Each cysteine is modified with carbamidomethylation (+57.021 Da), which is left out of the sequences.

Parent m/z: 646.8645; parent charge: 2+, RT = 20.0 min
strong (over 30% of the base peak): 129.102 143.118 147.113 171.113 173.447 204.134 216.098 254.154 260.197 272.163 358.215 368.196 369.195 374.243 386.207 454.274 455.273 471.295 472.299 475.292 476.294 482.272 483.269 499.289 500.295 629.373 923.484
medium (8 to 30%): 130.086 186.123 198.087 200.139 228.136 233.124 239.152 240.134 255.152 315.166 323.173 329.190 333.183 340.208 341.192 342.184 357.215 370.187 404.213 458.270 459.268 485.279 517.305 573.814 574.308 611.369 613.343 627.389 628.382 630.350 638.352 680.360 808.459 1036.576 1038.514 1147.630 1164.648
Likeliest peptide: KQLDKYLAEGK 99%
PTMs: none | Calculated mass: 1291.7136 Da | Error: +0.7 ppm | Explained intensity: 31% | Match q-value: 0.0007 | Neutral mass: 1291.714 Da | Order not fixed by the main ion series: none
Matched peaks: 147.113 y1; 204.134 y2; 333.183 y3; 404.213 y4; 517.305 y5; 680.360 y6; 808.459 y7; 923.484 y8; 1036.576 y9; 1164.648 y10; 485.279 b4; 573.814 b10^2; 129.102 y1-18; 130.086 y1-17; 186.123 y2-18; 315.166 y3-18; 386.207 y4-18; 499.289 y5-18; 574.308 y10-17^2; 239.152 b2-18; 240.134 b2-17; 638.352 prec-17^2; 357.215 internal LDK

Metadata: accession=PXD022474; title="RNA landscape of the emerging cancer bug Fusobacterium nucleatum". Species: Fusobacterium nucleatum subsp. nucleatum ATCC 23726. Cleavage enzyme: trypsin. Instrument = Orbitrap Fusion; fragmentation = HCD.